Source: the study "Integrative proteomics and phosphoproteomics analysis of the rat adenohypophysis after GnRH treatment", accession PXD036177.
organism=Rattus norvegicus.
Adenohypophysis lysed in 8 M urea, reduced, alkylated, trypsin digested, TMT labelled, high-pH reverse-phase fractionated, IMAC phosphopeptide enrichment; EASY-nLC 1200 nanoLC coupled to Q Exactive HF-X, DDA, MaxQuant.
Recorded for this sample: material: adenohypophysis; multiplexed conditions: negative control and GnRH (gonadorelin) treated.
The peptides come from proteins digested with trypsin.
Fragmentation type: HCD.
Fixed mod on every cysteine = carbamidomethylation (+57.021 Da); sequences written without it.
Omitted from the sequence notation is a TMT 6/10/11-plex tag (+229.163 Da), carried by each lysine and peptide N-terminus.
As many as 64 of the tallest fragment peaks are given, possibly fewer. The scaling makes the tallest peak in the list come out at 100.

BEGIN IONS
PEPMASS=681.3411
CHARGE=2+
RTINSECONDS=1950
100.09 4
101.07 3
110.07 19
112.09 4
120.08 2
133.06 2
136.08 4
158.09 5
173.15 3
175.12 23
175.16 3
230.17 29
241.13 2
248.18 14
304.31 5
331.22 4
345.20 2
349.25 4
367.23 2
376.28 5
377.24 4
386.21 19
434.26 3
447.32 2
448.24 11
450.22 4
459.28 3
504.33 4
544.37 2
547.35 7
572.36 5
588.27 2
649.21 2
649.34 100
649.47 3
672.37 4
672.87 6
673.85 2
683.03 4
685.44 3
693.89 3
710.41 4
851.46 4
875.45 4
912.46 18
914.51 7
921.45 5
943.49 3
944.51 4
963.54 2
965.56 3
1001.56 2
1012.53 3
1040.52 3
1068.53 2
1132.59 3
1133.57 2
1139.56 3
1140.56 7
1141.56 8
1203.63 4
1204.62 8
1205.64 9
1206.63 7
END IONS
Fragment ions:
175.12 y1
450.22 y3
377.24 b1
434.26 b2
547.35 b3
710.41 b4
912.46 b6
158.09 y1-NH3
386.21 y3-CH4SO
921.45 y8-CH4SO
349.25 a1
649.34 precursor-CH4SO^2
101.07 immonium Q
112.09 immonium R-NH3
120.08 immonium F
136.08 immonium Y
230.17 tag ion
Top candidate: FGLYSDQM(+15.99)R
Match probability: 99%
Close rivals: none in contention
Chemical formula: C57[13C]4H93N14[15N]O18S; Theoretical neutral mass: 1360.6648 Da; Error: +2.1 ppm; Share of listed intensity explained: 53%; Protein match: Apolipoprotein A-I (Apoa1, P04639); Species: Rattus norvegicus; Residues the ladder does not order: S5-D6, Q7-M8